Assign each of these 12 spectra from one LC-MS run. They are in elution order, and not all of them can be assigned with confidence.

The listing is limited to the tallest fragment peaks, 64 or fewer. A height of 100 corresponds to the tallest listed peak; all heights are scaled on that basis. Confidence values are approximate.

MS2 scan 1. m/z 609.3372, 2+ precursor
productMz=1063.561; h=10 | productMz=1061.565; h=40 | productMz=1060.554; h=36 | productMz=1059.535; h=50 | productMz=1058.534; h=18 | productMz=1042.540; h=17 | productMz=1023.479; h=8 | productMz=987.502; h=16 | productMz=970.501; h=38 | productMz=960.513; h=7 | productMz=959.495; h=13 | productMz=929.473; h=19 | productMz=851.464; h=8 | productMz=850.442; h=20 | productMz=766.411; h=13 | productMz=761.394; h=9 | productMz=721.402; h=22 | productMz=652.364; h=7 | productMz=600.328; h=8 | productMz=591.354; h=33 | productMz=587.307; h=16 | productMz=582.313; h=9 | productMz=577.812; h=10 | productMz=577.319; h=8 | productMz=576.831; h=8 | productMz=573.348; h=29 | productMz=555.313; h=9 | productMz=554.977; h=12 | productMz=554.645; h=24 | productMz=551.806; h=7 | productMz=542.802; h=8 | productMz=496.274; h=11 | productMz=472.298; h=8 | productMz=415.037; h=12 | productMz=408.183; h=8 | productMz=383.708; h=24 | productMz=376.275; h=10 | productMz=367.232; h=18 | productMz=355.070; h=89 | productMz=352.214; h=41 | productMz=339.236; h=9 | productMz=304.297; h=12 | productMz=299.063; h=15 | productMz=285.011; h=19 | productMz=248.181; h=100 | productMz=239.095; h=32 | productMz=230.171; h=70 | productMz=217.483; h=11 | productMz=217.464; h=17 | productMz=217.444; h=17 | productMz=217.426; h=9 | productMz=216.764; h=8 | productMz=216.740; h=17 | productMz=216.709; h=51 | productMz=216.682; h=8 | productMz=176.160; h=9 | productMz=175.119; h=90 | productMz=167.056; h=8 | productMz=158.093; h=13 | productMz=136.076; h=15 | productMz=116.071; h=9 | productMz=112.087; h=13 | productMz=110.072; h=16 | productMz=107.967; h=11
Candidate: [+229.1629]-HEGVNYIR selected as M+1 (0.99)
Chemical formula: C51[13C]4H86N15[15N]O15; Share of listed intensity explained: 28%; Backbone bonds with an ion: 6 of 7; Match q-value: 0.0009; From protein: Junctional adhesion molecule C (Jam3, Q68FQ2); Order not fixed by the main ion series: G3-V4
Annotated peaks: 175.119 y1+; 721.402 y6+; 850.442 y7+; 367.232 b1+; 496.274 b2+; 652.364 b4+; 766.411 b5+; 383.708 b5++; 929.473 b6+; 158.093 y1-NH3+; 339.236 a1+; 600.328 precursor-NH3++; 110.072 immonium H; 112.087 immonium R-NH3; 136.076 immonium Y; 230.171 intact tag

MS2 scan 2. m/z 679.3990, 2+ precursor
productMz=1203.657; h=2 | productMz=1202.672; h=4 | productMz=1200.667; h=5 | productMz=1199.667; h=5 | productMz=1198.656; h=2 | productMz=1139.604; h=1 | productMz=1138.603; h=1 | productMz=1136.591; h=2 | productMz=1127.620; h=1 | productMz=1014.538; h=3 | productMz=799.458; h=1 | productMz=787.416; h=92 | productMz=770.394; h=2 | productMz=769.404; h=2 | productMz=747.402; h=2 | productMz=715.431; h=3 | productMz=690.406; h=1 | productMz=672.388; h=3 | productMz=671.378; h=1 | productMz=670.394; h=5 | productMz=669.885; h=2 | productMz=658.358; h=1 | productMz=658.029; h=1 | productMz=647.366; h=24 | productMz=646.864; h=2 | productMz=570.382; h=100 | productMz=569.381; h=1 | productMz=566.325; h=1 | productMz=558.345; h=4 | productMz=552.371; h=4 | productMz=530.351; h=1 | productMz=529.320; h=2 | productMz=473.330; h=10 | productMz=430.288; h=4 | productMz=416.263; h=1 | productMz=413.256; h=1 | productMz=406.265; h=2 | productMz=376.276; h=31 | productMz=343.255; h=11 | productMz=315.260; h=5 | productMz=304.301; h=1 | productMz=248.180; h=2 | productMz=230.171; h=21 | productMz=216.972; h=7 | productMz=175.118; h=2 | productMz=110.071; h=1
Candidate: [+229.1629]-LSQNDPPK[+229.1629] selected as M+1 (0.99)
Chemical formula: C54[13C]8H103N13[15N]2O18; Share of listed intensity explained: 77%; Backbone bonds with an ion: 7 of 7; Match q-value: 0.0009; Order not fixed by the main ion series: none
Annotated peaks: 376.276 y1+; 473.330 y2+; 570.382 y3+; 799.458 y5+; 1014.538 y7+; 343.255 b1+; 430.288 b2+; 558.345 b3+; 672.388 b4+; 787.416 b5+; 552.371 y3-H2O+; 769.404 b5-H2O+; 770.394 b5-NH3+; 315.260 a1+; 530.351 a3+; 230.171 intact tag

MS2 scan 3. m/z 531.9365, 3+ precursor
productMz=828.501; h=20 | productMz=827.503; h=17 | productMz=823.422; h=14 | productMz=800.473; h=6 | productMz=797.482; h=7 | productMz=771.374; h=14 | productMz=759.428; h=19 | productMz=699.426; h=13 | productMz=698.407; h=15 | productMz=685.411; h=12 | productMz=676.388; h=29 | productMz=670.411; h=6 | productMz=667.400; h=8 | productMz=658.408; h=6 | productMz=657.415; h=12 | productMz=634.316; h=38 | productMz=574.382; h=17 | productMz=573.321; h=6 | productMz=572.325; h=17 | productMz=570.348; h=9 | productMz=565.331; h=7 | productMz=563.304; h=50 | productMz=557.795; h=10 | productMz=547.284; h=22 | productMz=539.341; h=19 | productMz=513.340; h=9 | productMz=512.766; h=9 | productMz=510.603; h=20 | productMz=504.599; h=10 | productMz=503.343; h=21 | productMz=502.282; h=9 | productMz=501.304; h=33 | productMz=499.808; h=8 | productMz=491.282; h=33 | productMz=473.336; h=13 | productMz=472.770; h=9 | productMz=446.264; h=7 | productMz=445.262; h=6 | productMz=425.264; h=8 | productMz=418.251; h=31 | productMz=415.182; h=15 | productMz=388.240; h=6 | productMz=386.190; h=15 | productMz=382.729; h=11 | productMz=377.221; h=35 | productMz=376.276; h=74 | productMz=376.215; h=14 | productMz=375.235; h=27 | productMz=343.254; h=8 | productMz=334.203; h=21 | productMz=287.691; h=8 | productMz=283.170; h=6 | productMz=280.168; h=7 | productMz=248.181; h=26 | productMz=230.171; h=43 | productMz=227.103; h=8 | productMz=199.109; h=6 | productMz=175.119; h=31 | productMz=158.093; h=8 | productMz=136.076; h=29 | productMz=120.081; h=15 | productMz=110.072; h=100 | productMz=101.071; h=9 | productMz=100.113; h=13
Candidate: [+229.1629]-AFDLM[+15.9949]HSGN[+0.9840]SIR (0.98)
Chemical formula: C65[13C]4H109N18[15N]O22S; Share of listed intensity explained: 38%; Backbone bonds with an ion: 7 of 11; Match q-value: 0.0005; From protein: Alcohol dehydrogenase class-3 (Adh5, P12711); Order not fixed by the main ion series: A1-D3, G8-N9, S10-I11
Annotated peaks: 175.119 y1+; 375.235 y3+; 547.284 y5+; 634.316 y6+; 771.374 y7+; 386.190 y7++; 563.304 b3+; 676.388 b4+; 823.422 b5+; 158.093 y1-NH3+; 759.428 b5-CH4SO+; 510.603 precursor-CH4SO+++; 110.072 immonium H; 120.081 immonium F; 230.171 intact tag

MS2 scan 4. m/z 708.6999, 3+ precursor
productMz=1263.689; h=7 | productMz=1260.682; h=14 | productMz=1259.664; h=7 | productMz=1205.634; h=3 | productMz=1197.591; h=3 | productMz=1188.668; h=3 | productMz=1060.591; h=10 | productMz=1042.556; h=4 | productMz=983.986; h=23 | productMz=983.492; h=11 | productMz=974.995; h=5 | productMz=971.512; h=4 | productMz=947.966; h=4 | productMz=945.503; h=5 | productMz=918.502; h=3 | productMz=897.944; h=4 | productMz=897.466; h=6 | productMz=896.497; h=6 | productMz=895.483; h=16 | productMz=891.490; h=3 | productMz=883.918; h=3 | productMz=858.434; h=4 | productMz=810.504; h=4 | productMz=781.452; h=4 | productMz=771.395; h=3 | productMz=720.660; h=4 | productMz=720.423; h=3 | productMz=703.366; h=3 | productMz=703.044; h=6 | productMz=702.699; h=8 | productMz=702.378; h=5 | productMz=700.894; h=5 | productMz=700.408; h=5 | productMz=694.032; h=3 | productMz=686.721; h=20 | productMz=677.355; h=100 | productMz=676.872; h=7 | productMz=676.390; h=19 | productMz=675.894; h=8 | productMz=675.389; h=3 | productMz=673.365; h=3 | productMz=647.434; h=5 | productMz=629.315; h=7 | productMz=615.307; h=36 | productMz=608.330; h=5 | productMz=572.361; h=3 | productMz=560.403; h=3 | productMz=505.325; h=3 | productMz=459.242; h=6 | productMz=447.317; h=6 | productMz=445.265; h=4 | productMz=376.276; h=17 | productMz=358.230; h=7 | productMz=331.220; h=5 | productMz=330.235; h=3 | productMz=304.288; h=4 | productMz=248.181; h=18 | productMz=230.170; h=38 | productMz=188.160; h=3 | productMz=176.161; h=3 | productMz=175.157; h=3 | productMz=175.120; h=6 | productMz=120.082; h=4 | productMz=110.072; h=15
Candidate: not identified

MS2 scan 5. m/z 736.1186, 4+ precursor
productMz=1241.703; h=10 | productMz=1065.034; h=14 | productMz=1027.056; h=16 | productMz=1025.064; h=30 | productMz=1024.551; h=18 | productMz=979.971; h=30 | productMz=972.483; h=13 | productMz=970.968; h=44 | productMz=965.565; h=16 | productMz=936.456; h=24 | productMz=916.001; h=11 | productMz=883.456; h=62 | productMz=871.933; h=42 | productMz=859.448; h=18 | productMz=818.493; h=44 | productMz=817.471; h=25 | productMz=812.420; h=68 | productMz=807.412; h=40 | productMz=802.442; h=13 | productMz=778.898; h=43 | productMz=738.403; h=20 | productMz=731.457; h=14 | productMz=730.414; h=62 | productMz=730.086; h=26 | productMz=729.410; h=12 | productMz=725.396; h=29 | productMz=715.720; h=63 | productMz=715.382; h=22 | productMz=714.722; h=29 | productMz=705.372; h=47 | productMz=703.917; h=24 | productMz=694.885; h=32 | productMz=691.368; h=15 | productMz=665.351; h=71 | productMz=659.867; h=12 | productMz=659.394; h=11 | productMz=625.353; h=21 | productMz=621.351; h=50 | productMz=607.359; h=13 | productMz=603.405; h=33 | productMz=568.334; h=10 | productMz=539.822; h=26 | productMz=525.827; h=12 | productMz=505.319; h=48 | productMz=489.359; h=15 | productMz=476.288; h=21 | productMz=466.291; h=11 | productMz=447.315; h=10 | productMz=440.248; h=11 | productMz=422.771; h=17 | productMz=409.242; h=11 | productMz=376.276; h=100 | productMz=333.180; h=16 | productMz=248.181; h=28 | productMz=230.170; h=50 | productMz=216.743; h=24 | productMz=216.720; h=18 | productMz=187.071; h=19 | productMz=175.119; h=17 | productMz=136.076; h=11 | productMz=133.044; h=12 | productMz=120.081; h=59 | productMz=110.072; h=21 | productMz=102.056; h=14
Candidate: [+229.1629]-K[+229.1629]YSNPSNC[+57.0215]FGEESVAFC[+57.0215]EK[+229.1629] selected as M+1 (0.99)
Chemical formula: C120[13C]12H201N28[15N]3O40S2; Share of listed intensity explained: 49%; Backbone bonds with an ion: 14 of 18; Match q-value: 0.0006; Order not fixed by the main ion series: K1-N4, P5-S6
Annotated peaks: 376.276 y1+; 505.319 y2+; 665.351 y3+; 333.180 y3++; 812.420 y4+; 883.456 y5+; 476.288 b4++; 568.334 b6++; 625.353 b7++; 705.372 b8++; 778.898 b9++; 807.412 b10++; 871.933 b11++; 936.456 b12++; 979.971 b13++; 1065.034 b15++; 970.968 b13-H2O++; 187.071 GE internal; 102.056 immonium E; 120.081 immonium F; 133.044 immonium C(cam); 136.076 immonium Y; 230.170 intact tag

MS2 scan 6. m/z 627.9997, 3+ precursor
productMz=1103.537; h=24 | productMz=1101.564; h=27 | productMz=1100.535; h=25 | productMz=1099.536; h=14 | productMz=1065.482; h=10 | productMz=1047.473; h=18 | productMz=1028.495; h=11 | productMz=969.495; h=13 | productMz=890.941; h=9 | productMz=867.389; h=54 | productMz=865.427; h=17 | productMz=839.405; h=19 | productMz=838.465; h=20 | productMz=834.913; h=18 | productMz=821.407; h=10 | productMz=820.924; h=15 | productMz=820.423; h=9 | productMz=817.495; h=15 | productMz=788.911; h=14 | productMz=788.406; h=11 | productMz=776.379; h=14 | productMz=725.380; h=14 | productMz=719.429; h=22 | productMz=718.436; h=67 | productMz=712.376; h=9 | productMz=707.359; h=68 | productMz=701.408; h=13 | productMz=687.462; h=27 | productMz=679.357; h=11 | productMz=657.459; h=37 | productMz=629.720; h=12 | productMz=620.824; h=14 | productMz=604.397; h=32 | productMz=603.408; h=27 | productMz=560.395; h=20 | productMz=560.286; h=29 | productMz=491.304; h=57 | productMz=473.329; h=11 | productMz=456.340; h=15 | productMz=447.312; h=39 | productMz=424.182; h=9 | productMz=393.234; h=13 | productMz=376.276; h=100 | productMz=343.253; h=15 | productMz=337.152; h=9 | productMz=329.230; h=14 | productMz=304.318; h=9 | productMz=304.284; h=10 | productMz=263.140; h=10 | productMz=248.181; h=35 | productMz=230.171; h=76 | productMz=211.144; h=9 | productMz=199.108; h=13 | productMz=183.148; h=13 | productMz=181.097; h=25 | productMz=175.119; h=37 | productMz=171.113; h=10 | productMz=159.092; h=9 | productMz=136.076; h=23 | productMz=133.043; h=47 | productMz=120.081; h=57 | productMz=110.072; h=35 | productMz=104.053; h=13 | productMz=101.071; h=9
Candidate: [+229.1629]-N[+0.9840]QSFC[+57.0215]PTVNLDK[+229.1629] (0.90); alternatively [+229.1629]-NQ[+0.9840]SFC[+57.0215]PTVNLDK[+229.1629] (0.10)
The fragments leave the site open.
Chemical formula: C76[13C]8H134N18[15N]2O26S; Share of listed intensity explained: 44%; Backbone bonds with an ion: 8 of 11; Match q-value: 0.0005; Order not fixed by the main ion series: N1-S3, P6-T7
Annotated peaks (top candidate): 376.276 y1+; 491.304 y2+; 604.397 y3+; 718.436 y4+; 817.495 y5+; 560.286 b3+; 707.359 b4+; 867.389 b5+; 1065.482 b7+; 701.408 y4-NH3+; 1047.473 b7-H2O+; 101.071 immonium Q; 120.081 immonium F; 133.043 immonium C(cam); 230.171 intact tag

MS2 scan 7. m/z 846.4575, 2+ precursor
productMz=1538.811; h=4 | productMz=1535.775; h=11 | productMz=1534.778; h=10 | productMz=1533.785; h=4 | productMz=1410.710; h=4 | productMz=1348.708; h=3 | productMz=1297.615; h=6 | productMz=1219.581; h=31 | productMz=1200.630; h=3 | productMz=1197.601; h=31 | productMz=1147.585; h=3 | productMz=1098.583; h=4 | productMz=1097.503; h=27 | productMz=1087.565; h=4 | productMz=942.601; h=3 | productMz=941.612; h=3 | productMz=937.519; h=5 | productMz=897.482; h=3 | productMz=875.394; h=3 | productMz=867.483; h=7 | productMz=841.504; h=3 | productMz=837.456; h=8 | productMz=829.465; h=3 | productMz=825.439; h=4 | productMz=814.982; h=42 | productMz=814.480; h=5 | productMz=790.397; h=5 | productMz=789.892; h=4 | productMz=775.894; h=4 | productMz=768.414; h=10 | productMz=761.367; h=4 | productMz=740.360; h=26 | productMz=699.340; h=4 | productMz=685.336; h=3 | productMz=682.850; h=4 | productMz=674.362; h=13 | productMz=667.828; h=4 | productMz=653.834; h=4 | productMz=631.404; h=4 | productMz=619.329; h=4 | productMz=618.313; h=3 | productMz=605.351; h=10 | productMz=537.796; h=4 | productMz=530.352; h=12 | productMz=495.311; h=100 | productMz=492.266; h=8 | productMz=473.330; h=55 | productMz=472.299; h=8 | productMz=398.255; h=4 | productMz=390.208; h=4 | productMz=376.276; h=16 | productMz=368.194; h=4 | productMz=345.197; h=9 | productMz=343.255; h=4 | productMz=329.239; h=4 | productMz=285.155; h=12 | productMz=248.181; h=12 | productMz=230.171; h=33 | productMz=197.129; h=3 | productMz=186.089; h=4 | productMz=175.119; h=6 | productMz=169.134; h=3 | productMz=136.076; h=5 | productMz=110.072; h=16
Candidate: [+229.1629]-DFIYVSQDPK[+229.1629] and a sodium ion in place of a proton (+21.982 Da), position not fixed by the fragments (0.90)
From protein: Trifunctional enzyme subunit beta, mitochondrial (Hadhb, Q60587)
Annotated peaks: 376.276 y1+; 473.330 y2+; 1087.565 y7+; 674.362 y9++; 345.197 b1+; 492.266 b2+; 605.351 b3+; 768.414 b4+; 867.483 b5+; 1219.581 b8+; 837.456 precursor-H2O++; 136.076 immonium Y; 230.171 intact tag

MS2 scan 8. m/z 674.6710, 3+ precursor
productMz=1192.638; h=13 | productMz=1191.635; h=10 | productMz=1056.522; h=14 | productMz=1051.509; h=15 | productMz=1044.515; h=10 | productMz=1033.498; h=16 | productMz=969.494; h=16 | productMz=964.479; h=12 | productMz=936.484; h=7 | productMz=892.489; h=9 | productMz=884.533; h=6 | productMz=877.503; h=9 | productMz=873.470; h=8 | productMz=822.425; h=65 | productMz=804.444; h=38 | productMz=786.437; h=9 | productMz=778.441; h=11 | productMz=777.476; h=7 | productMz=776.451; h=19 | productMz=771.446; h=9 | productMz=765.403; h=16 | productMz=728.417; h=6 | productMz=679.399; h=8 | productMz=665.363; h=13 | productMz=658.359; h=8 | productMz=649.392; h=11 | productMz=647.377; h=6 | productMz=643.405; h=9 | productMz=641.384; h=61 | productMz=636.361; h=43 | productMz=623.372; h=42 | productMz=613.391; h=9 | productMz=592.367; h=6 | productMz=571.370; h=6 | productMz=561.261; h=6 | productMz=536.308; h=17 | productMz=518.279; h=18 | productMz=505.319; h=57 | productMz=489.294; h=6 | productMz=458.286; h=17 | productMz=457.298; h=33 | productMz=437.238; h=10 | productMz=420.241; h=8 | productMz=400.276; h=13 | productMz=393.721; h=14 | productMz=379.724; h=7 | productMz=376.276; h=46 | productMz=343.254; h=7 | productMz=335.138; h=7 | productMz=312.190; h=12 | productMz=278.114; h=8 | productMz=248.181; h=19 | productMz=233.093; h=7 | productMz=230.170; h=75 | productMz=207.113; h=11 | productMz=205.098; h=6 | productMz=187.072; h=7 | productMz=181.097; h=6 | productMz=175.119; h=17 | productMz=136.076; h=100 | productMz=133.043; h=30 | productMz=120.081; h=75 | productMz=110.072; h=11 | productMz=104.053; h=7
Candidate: [+229.1629]-GLGPSYC[+57.0215]SFGEMK[+229.1629]E selected as M+2 (0.99)
Chemical formula: C83[13C]8H140N18[15N]2O27S2; Share of listed intensity explained: 65%; Backbone bonds with an ion: 10 of 13; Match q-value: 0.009; From protein: Follitropin subunit beta (Fshb, P18427); Order not fixed by the main ion series: G1-L2, P4-S5, K13-E14
Annotated peaks: 505.319 y2+; 636.361 y3+; 765.403 y4+; 822.425 y5+; 969.494 y6+; 1056.522 y7+; 400.276 b2+; 457.298 b3+; 641.384 b5+; 804.444 b6+; 964.479 b7+; 1051.509 b8+; 623.372 b5-H2O+; 786.437 b6-H2O+; 1033.498 b8-H2O+; 613.391 a5+; 776.451 a6+; 936.484 a7+; 187.072 GE internal; 205.098 FG internal; 104.053 immonium M; 120.081 immonium F; 133.043 immonium C(cam); 136.076 immonium Y; 230.170 intact tag

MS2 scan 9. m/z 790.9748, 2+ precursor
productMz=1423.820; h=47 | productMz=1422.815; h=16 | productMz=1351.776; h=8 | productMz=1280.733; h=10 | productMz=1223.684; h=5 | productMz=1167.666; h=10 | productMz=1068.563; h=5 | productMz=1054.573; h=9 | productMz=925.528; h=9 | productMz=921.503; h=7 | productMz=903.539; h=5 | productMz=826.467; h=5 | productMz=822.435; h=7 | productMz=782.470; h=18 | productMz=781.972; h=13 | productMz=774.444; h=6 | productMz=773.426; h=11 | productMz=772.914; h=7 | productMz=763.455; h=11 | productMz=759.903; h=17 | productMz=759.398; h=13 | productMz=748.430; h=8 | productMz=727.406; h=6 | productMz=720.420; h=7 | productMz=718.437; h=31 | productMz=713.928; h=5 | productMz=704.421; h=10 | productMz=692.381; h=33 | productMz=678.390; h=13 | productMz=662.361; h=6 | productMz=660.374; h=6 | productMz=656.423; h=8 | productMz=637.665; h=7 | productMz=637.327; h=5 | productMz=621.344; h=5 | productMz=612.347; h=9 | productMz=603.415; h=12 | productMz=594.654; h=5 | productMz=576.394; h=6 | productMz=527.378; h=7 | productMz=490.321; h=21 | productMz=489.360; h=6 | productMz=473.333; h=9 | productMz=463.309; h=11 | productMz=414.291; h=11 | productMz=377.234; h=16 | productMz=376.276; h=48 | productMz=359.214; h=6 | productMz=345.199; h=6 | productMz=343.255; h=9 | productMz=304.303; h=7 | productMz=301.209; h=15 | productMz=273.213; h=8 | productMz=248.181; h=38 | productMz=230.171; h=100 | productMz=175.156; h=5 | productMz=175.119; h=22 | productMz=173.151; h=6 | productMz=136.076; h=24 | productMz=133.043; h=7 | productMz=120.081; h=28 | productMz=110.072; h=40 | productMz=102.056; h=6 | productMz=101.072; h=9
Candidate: no confident match

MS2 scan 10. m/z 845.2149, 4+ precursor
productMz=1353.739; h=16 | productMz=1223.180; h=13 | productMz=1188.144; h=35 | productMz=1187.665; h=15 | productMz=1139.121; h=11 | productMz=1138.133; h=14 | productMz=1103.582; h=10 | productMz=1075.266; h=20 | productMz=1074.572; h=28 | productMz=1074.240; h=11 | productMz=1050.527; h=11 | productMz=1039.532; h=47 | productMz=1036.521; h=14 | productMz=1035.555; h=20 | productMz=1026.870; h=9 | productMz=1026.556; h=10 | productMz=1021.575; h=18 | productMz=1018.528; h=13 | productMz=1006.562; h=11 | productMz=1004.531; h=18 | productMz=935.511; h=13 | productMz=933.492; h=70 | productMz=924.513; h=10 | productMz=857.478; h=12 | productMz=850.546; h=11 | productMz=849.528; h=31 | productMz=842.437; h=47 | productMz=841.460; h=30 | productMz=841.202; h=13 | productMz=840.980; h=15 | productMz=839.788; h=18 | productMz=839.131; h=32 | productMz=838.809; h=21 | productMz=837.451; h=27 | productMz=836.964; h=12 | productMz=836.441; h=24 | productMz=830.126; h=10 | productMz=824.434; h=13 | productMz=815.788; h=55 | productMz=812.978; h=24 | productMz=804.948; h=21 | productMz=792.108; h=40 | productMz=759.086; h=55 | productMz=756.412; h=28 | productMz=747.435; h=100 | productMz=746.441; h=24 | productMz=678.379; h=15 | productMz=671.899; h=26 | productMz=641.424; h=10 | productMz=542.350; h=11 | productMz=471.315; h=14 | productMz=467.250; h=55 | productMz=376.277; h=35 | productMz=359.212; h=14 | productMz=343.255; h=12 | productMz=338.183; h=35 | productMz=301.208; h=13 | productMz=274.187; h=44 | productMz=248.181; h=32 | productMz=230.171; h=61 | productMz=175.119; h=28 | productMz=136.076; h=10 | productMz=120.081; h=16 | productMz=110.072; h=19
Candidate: [+229.1629]-AAVAWEAGK[+229.1629]PLSIEEIEVAPPQAHEVR and a sodium ion in place of a proton (+21.982 Da), position not fixed by the fragments (0.40); alternatively anything else (0.60)
Annotated peaks: 175.119 y1+; 274.187 y2+; 836.441 y7+; 933.492 y8+; 467.250 y8++; 1004.531 y9+; 1018.528 y18++; 1026.556 y26+++; 301.208 b1+; 471.315 b3+; 542.350 b4+; 857.478 b6+; 671.899 b9++; 1138.133 b17++; 1187.665 b18++; 1223.180 b19++; 1035.555 b25+++; 1188.144 y19-H2O++; 110.072 immonium H; 230.171 intact tag

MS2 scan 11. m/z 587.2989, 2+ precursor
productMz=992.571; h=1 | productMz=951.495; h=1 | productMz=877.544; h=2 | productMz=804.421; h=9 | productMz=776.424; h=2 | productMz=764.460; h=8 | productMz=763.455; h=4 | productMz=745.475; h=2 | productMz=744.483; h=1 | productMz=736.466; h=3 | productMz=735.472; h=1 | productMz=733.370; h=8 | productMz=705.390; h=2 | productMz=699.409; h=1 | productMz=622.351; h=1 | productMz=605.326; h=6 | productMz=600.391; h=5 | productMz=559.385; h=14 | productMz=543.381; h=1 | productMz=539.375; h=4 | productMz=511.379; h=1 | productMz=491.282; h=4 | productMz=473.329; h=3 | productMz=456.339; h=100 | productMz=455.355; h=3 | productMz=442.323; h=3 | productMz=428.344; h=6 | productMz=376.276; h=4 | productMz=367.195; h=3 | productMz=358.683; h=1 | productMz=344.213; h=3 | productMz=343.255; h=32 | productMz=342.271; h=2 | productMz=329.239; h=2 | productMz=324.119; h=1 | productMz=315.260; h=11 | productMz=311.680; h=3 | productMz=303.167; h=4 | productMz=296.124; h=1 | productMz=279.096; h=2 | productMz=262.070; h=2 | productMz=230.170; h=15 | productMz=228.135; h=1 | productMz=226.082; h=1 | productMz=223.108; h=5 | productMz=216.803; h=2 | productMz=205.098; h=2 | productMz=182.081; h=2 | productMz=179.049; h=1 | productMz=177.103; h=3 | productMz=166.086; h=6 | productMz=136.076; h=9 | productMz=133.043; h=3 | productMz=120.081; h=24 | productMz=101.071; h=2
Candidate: [+229.1629]-NFNQAFGF (0.95)
Chemical formula: C53[13C]4H77N12[15N]O14; Share of listed intensity explained: 23%; Backbone bonds with an ion: 6 of 7; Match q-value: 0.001; Order not fixed by the main ion series: Q4-A5
Annotated peaks: 166.086 y1+; 223.108 y2+; 344.213 b1+; 491.282 b2+; 605.326 b3+; 804.421 b5+; 951.495 b6+; 205.098 y2-H2O+; 776.424 a5+; 101.071 immonium Q; 120.081 immonium F; 230.170 intact tag

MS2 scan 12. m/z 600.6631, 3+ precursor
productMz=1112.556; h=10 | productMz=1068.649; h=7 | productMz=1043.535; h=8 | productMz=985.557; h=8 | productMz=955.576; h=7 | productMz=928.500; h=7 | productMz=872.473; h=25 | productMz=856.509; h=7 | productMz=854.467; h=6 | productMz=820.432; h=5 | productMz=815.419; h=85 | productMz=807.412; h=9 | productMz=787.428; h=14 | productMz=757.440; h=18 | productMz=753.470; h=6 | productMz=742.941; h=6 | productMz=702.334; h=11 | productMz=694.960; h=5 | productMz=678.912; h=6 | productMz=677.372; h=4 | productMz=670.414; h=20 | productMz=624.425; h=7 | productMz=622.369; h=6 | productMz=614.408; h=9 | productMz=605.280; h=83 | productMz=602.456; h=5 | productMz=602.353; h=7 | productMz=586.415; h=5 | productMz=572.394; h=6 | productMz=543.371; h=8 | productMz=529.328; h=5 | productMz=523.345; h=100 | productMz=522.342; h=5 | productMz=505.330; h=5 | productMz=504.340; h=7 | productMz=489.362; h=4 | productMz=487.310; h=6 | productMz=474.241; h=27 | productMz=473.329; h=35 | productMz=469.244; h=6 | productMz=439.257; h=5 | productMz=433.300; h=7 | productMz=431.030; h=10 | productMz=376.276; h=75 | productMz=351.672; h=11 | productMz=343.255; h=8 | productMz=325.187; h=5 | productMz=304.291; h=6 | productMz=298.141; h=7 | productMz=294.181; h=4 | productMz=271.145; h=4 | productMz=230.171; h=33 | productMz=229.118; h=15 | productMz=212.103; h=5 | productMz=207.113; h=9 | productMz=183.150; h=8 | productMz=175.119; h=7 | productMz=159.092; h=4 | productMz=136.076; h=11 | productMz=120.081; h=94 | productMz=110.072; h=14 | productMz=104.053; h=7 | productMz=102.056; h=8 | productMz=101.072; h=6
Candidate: [+229.1629]-EDMPIIN[+0.9840]SFFK[+229.1629] (0.99)
Chemical formula: C78[13C]8H132N14[15N]2O23S; Share of listed intensity explained: 68%; Backbone bonds with an ion: 9 of 10; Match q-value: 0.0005; Order not fixed by the main ion series: E1-D2
Annotated peaks: 376.276 y1+; 523.345 y2+; 670.414 y3+; 757.440 y4+; 872.473 y5+; 985.557 y6+; 474.241 b2+; 605.280 b3+; 702.334 b4+; 815.419 b5+; 928.500 b6+; 1043.535 b7+; 854.467 y5-H2O+; 1112.556 b8-H2O+; 787.428 a5+; 229.118 IN[+0.9840] internal; 439.257 PIIN[+0.9840] internal; 102.056 immonium E; 104.053 immonium M; 120.081 immonium F; 230.171 intact tag

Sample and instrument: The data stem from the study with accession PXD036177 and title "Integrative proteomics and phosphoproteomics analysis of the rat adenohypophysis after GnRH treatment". Sample: Rattus norvegicus. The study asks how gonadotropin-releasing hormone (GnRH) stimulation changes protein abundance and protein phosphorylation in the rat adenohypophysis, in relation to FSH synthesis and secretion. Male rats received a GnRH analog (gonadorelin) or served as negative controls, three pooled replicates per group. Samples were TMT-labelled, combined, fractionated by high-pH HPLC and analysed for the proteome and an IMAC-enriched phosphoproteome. Adenohypophysis lysed in 8 M urea, reduced, alkylated, trypsin digested, TMT labelled, high-pH reverse-phase fractionated, IMAC phosphopeptide enrichment; EASY-nLC 1200 nanoLC coupled to Q Exactive HF-X, DDA, MaxQuant. Sample conditions: material: adenohypophysis; multiplexed conditions: negative control and GnRH (gonadorelin) treated. The protease used was trypsin. MS/MS fragmentation: HCD.